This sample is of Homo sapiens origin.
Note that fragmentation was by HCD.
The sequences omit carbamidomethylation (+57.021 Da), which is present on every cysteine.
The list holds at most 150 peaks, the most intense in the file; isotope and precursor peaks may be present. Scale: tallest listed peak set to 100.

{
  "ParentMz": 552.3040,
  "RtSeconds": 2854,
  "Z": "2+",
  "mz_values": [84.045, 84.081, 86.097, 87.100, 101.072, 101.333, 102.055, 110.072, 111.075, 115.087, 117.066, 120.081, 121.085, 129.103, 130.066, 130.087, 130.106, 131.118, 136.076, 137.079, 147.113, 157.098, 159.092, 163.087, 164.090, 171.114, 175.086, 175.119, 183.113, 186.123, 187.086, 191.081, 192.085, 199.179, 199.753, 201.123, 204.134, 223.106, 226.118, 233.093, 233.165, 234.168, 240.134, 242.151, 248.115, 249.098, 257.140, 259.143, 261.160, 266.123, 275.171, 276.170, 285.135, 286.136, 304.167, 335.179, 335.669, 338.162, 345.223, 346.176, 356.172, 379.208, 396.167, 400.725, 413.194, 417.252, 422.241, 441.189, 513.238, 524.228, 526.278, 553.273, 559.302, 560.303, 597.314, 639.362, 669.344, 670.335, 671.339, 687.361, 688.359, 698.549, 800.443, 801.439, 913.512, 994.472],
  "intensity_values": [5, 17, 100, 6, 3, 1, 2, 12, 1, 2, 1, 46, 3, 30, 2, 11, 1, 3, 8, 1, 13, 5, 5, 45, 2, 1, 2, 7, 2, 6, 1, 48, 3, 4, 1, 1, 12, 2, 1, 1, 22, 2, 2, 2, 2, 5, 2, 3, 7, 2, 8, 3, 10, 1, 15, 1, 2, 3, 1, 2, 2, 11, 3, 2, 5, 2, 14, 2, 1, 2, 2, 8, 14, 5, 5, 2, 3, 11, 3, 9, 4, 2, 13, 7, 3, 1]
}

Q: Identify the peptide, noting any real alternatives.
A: [+43.0058]-FIIQHFAGK
Est. probability: 99%

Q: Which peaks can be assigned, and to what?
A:
- y1, 147.113
- y2, 204.134
- y3, 275.171
- y4, 422.241
- y5, 559.302
- y6, 687.361
- y7, 800.443
- y7²⁺, 400.725
- b1, 191.081
- b2, 304.167
- b3, 417.252
- y1-H2O, 129.103
- y1-NH3, 130.087
- y2-H2O, 186.123
- y6-NH3, 670.335
- y6-NH3²⁺, 335.669
- a1, 163.087
- a2, 276.170
- int IQ, 242.151
- int HF-CO, 257.140
- int QH, 266.123
- int HF, 285.135
- int HFA, 356.172
- int IQH, 379.208
- int QHF, 413.194
- int IQHF, 526.278
- Imm-Q-NH3, 84.045
- Imm-K-NH3, 84.081
- Imm-L/I, 86.097
- Imm-Q, 101.072
- Imm-H, 110.072
- Imm-F, 120.081
- Imm-L/I iso1, 87.100
- Imm-H iso1, 111.075
- Imm-F iso1, 121.085
- y1-H2O iso1, 130.106
- a1 iso1, 164.090
- b1 iso1, 192.085
- int HF iso1, 286.136
- y5 iso1, 560.303
- y6-NH3 iso1, 671.339
- y6 iso1, 688.359
- y7 iso1, 801.439

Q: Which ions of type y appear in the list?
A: y1, y2, y3, y4, y5, y6 and y7.